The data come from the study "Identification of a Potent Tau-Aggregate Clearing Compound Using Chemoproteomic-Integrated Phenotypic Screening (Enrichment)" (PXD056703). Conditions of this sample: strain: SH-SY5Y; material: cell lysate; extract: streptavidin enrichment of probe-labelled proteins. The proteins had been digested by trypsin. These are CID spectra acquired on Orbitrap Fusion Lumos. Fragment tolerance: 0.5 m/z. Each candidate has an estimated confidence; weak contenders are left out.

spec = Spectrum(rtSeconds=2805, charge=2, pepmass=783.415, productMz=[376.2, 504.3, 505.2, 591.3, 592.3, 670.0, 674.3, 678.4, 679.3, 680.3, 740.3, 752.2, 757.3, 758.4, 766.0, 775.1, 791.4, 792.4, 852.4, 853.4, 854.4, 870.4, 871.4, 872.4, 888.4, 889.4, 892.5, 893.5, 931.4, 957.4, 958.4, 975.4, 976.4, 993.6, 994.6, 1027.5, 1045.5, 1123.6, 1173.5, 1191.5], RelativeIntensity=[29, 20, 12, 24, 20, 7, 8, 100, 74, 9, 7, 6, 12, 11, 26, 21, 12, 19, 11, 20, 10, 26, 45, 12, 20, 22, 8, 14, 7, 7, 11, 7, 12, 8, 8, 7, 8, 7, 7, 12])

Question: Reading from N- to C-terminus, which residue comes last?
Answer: Lysine [K].

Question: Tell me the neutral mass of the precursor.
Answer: By the relation M = (m/z − 1.00728) × 2, M is 1564.815 Da.

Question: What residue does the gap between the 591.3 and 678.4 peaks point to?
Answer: Gap of 87.1 observed, consistent with residue mass 87.0 for serine (S).

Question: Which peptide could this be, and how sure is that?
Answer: SNIEETTISSQK[TMT6plex]
Conf.: confident

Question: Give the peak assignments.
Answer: 376.2 -> y1, 504.3 -> y2, 591.3 -> y3, 678.4 -> y4, 791.4 -> y5, 892.5 -> y6, 993.6 -> y7, 674.3 -> b6, 888.4 -> b8, 975.4 -> b9, 757.3 -> b7-H2O, 870.4 -> b8-H2O, 871.4 -> b8-NH3, 957.4 -> b9-H2O, 958.4 -> b9-NH3, 1045.5 -> b10-NH3, 1173.5 -> b11-NH3, 872.4 -> b8-NH3 isotope

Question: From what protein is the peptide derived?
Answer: Alpha-internexin (INA, Q16352), residues 487 to 498.

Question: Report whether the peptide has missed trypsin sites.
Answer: There are none.

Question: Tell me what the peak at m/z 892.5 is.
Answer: At m/z 892.5 the ion is y6, which denotes the last 6 residues (TISSQK), charge 1+.